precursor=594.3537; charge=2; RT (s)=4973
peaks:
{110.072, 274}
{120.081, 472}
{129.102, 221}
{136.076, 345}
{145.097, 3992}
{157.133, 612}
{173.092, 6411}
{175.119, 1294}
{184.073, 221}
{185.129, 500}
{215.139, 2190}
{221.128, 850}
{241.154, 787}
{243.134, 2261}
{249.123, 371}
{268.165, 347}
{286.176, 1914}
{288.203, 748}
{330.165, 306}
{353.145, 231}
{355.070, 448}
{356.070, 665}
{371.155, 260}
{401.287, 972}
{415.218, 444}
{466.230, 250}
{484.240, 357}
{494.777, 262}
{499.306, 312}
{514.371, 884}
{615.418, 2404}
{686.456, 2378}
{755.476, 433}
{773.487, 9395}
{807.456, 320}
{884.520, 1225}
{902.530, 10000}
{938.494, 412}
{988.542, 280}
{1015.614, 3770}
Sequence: TAIESATLLLR (prob. 99%)
Modified residues: none
Theoretical neutral mass: 1186.6921 Da
Protein: T-complex protein 1 subunit gamma (A0A0F7SS36)
Species: Phaffia rhodozyma
Stretches of unproven order: T1-A2
Assigned peaks:
y1: 175.12
y2: 288.20
y3: 401.29
y4: 514.37
y5: 615.42
y6: 686.46
y7: 773.49
y8: 902.53
y9: 1015.61
b2: 173.09
b3: 286.18
b4: 415.22
y7-H2O: 755.48
y8-H2O: 884.52
y9-H2O 2+: 499.31
b3-H2O: 268.17
b5-H2O: 484.24
a2: 145.10
int. AI-CO: 157.13
int. AI: 185.13
int. TL: 215.14
int. IE: 243.13
int. IES: 330.17

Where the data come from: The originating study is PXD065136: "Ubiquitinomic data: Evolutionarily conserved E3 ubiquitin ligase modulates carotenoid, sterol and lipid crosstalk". Derived from Phaffia rhodozyma. Experimental condition: strain: CBS 6938; genotype: wild type; material: cells; time: 12 h culture; extract: K-ε-GG ubiquitin remnant peptide enrichment. Protease: trypsin. The peptide ions were fragmented by HCD; the mass spectrometer was Q Exactive HF-X.